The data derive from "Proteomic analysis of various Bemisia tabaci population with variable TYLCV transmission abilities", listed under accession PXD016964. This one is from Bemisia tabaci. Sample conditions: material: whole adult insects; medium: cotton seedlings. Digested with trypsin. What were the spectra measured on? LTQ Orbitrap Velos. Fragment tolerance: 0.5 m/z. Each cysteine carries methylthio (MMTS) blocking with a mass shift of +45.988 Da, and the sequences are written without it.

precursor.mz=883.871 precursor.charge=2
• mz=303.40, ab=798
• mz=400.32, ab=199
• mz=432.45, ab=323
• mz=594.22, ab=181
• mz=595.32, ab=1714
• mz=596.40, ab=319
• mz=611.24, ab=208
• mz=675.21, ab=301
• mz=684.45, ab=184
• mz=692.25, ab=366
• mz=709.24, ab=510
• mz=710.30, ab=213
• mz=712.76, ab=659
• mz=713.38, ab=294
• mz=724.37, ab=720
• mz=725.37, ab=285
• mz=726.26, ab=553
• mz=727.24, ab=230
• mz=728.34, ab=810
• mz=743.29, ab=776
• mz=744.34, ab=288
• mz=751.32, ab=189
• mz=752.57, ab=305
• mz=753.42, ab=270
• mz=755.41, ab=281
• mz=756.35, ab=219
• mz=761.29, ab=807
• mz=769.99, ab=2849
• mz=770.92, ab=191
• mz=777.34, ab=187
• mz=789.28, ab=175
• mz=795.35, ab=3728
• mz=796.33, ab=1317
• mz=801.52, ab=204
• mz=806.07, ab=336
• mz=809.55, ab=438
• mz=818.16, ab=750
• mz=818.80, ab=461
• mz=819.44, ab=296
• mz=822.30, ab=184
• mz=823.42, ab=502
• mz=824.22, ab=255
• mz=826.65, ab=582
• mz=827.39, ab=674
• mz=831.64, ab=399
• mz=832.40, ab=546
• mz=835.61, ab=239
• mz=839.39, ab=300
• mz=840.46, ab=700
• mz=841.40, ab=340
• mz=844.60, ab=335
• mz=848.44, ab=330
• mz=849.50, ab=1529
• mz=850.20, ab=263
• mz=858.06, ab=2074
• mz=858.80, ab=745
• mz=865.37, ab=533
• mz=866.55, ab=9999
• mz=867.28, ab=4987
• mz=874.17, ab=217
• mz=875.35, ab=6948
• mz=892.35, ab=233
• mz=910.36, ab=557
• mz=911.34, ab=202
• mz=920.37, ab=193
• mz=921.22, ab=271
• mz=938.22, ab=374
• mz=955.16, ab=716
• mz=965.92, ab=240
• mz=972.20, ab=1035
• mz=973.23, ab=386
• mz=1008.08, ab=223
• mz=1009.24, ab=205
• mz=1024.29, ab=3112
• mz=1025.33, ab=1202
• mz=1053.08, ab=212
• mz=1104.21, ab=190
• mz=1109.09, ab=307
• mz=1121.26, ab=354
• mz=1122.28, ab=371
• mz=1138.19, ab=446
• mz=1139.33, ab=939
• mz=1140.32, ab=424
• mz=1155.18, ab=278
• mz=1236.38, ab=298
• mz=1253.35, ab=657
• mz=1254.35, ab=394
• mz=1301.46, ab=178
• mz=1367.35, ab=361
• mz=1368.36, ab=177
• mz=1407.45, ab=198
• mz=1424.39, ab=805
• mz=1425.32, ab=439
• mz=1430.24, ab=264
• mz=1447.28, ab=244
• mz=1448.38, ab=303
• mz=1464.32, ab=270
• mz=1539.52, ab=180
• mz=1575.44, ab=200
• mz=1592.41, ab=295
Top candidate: NNNGNNDNDAEYEKR (99%)
Modifications: none | Formula: C68H103N25O31 | Monoisotopic mass: 1765.7252 Da | Intensity explained: 31% | Bond coverage: 8 of 14 | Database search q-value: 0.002 | Measured neutral mass: 1765.727 Da | Peptide ends: one end was not made by the enzyme | Residues the ladder does not order: G4-N6, Y12-R15
Assigned peaks: 595.32 -> y_4, 596.40 -> y_4 iso1, 611.24 -> b_6-17, 724.37 -> y_5, 725.37 -> y_5 iso1, 726.26 -> b_7-17, 727.24 -> b_7-17 iso1, 743.29 -> b_7, 744.34 -> b_7 iso1, 761.29 -> y_13-18(2+) or y_13-17(2+), 769.99 -> y_13(2+), 795.35 -> y_6, 796.33 -> y_6 iso1, 839.39 -> b_8-18, 892.35 -> y_7-18, 910.36 -> y_7, 911.34 -> y_7 iso1, 972.20 -> b_9, 973.23 -> b_9 iso1, 1024.29 -> y_8, 1139.33 -> y_9, 1140.32 -> y_9 iso1, 1236.38 -> y_10-17, 1424.39 -> y_12, 1425.32 -> y_12 iso1